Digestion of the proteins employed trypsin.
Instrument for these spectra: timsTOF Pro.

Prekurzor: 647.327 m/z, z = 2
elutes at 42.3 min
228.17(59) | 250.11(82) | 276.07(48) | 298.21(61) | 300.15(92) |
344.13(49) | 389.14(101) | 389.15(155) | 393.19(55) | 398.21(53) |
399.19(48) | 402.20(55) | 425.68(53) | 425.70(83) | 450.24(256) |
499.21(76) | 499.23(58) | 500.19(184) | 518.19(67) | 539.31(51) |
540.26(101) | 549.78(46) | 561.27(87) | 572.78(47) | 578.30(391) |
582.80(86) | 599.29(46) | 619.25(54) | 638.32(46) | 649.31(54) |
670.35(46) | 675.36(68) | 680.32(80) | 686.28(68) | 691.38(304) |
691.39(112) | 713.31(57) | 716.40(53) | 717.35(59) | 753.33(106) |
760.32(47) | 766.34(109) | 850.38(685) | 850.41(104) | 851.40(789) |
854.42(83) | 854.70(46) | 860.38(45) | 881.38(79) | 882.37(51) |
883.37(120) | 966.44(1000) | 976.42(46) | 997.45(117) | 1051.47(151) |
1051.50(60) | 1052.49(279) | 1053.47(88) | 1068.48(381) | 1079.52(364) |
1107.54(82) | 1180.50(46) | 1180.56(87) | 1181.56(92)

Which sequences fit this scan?
LTIDC(+57.02)LQFQR
P(correct): 99%

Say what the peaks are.
450.24 y3, 578.30 y4, 691.39 y5, 851.40 y6, 966.44 y7, 1079.52 y8, 540.26 y8 2+, 1180.56 y9, 561.27 y4-NH3, 638.32 parent-H2O 2+, 1181.56 y9 M+1

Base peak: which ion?
Peak m/z 966.44 -> y7: the last 7 residues (DCLQFQR), charge 1+.

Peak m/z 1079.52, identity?
m/z 1079.52 is assigned as y8, that is, the last 8 residues (IDCLQFQR), charge 1+.